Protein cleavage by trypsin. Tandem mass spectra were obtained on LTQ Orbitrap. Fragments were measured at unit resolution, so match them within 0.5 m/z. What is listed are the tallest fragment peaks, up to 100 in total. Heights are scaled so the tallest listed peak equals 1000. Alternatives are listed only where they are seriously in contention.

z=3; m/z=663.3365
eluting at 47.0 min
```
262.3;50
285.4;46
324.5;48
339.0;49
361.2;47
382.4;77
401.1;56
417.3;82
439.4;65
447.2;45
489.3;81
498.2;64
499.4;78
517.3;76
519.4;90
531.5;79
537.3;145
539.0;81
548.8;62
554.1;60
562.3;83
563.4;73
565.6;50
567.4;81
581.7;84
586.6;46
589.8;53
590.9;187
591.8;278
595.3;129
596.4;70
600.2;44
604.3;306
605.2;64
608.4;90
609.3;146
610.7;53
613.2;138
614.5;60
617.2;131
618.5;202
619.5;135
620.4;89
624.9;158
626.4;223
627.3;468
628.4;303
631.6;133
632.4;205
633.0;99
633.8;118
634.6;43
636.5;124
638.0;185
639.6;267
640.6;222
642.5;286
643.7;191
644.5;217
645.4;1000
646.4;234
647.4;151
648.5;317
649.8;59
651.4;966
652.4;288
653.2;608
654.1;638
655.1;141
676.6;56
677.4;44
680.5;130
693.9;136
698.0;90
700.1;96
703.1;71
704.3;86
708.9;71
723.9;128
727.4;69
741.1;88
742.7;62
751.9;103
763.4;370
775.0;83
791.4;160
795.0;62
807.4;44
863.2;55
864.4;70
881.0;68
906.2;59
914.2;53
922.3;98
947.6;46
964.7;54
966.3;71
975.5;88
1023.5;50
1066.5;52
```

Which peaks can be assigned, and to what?
m/z 567.4: y5
m/z 763.4: y7 +PV
m/z 864.4: y8 +T
m/z 1066.5: y10 +TT
m/z 627.3: y12²⁺ +GE
m/z 741.1: y14²⁺ +MP
m/z 922.3: b9
m/z 1023.5: b10 +T
m/z 613.2: b12²⁺ +TT
m/z 604.3: b12-H2O²⁺

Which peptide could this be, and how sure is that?
SHVLAMPGETTTPVQGSNR(+6) (0.99)